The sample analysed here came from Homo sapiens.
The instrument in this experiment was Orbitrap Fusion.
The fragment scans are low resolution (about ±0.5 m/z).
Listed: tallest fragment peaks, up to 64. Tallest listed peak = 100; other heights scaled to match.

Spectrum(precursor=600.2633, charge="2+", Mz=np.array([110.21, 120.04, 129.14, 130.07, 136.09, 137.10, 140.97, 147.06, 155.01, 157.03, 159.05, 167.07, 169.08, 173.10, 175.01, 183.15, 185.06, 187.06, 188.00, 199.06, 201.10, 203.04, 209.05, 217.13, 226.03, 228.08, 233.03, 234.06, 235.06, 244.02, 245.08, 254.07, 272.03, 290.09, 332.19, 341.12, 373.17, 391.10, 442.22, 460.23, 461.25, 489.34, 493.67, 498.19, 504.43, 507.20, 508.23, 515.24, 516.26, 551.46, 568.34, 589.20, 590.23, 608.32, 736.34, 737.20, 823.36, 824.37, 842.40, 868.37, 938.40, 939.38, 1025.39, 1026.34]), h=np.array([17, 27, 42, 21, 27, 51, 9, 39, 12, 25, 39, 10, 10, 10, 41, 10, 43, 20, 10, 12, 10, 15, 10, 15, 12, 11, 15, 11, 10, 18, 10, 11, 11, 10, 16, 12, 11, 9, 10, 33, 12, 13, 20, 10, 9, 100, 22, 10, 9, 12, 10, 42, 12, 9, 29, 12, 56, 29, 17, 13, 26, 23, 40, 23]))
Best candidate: SSSDSFEQFR[Label:13C(6)15N(4)], 99%
Mods: a heavy SILAC label on R10 | Calculated monoisotopic mass: 1198.5130 Da | Precursor error: -0.8 ppm | Species: Homo sapiens
Labelled peaks: imm(F) at 120.04, a2 at 147.06, b2-H2O at 157.03, y1-H2O at 167.07, b2 at 175.01, y1 at 185.06, b3-H2O at 244.02, y2 at 332.19, y3-H2O at 442.22, y3 at 460.23, y3 isotope at 461.25, y4 at 589.20, y4 isotope at 590.23, y5 at 736.34, y5 isotope at 737.20, y6 at 823.36, y6 isotope at 824.37, b8 at 868.37, y7 at 938.40, y8 at 1025.39, y8 isotope at 1026.34